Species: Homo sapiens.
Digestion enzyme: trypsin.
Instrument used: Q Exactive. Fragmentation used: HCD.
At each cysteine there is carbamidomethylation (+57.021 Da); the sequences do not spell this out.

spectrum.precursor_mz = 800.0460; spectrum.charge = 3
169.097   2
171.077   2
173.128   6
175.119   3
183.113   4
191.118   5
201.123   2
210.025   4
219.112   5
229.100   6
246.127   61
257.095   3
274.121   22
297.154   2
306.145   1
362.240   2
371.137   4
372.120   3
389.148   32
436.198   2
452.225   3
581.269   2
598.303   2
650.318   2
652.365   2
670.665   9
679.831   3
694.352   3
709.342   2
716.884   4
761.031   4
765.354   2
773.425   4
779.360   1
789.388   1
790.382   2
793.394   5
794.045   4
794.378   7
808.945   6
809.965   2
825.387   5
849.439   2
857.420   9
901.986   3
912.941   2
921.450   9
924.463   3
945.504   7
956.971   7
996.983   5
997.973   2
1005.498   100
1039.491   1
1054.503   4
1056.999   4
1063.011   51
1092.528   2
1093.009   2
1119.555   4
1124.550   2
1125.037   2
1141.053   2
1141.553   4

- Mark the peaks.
  175.119 → y1 +R
452.225 → y3 +NY
581.269 → y4 +E
694.352 → y5 +L
825.387 → y6 +M
924.463 → y7 +V
1039.491 → y8 +D
598.303 → y9^2 +R
679.831 → y10^2 +Y
793.394 → y12^2 +NL
857.420 → y13^2 +Q
921.450 → y14^2 +Q
956.971 → y15^2 +A
1005.498 → y16^2 +P
670.665 → y16^3
1063.011 → y17^2 +D
1119.555 → y18^2 +L
274.121 → b2 +CL
389.148 → b3 +D
912.941 → y14-NH3^2
996.983 → y16-NH3^2
1054.503 → y17-NH3^2
371.137 → b3-H2O
246.127 → a2
794.045 → p-H2O^3
794.378 → p-NH3^3
169.097 → int. PA
297.154 → int. PAQ

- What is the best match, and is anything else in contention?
  CLDPAQQNLYRDVMLENYR
Confidence: almost certain, 99%